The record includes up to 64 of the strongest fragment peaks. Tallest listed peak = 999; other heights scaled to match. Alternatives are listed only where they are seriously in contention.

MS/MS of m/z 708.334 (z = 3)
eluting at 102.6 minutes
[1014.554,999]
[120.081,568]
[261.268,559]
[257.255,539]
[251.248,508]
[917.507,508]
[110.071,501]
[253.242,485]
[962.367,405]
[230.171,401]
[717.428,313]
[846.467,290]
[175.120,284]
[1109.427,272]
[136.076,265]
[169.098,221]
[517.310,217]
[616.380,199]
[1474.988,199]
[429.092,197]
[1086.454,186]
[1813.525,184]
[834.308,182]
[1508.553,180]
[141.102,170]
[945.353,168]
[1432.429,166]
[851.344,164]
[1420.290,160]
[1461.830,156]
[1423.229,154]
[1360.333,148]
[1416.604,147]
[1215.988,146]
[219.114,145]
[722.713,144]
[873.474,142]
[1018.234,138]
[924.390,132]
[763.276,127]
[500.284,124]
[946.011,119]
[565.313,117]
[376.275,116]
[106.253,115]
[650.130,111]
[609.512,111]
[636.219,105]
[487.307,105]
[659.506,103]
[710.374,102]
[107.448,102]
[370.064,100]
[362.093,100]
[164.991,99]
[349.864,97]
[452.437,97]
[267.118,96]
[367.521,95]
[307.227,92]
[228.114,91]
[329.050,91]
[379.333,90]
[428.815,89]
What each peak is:
- 175.120: y(1)
- 517.310: y(4)
- 616.380: y(5)
- 717.428: y(6)
- 846.467: y(7)
- 917.507: y(8)
- 1014.554: y(9)
- 763.276: b(6)
- 834.308: b(7)
- 962.367: b(8)
- 1109.427: b(9)
- 500.284: y(4)-NH3
- 945.353: b(8)-NH3
- 267.118: a(2)
- 141.102: int PA-CO
- 169.098: int PA
- 110.071: immonium H
- 120.081: immonium F
- 136.076: immonium Y
Likeliest peptide: YMEDHSAQFPAETVQTLR, probability 99%
Modifications: none | Elemental formula: C92H139N25O31S | Theoretical neutral mass: 2121.9790 Da | Intensity explained: 44% | Bond coverage: 10 of 17 | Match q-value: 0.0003 | Species: Mytilus galloprovincialis | Observed mass: 2121.980 Da | Residues whose order the peaks leave open: Y1-S6, Q15-L17

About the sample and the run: The sample was prepared from Mytilus galloprovincialis. Sample details: run type: fraction series; material: gills; mixed conditions: control, solvent control (acetone) and TDCPP 10 µg/L at 7 and 28 days; extract: high pH reversed-phase peptide fraction; fraction: fraction 2. The digestion used trypsin. Source instrument: LTQ Orbitrap Elite.